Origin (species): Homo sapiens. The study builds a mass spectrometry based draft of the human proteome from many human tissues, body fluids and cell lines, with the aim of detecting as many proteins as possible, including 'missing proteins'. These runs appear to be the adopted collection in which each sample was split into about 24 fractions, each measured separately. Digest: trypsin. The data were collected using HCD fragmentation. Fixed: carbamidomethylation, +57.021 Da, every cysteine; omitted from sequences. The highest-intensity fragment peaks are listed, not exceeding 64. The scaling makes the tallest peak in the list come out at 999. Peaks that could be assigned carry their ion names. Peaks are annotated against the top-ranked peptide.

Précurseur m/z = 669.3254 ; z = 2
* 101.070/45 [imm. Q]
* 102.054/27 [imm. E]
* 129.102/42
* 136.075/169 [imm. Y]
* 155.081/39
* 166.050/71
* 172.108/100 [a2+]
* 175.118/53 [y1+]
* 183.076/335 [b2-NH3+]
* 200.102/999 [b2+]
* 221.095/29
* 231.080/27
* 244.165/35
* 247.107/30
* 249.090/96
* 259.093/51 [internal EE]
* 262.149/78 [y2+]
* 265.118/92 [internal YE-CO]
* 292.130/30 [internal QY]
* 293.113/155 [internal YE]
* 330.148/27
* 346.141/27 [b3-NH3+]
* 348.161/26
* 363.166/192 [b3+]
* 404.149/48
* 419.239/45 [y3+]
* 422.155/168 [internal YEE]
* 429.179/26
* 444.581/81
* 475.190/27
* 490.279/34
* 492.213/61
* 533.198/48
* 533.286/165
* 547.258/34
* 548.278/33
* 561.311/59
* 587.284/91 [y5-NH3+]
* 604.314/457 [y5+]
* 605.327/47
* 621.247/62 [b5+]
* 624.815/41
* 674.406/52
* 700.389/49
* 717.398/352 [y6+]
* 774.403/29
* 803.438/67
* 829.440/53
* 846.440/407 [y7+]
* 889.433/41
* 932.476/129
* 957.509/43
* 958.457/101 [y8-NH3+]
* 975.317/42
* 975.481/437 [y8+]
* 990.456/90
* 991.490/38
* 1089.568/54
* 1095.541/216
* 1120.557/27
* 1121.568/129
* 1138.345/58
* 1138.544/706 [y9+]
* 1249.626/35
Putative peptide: AQYEEIANR[Deamidated]SR
Match confidence: 99%
Alternatives: none close
Modifications: citrullination on R9 | Monoisotopic mass: 1336.6371 Da | Error: -0.7 ppm | Organism: Homo sapiens | Neutral mass: 1336.636 Da | Stretches of unproven order: A1-Q2, A7-N8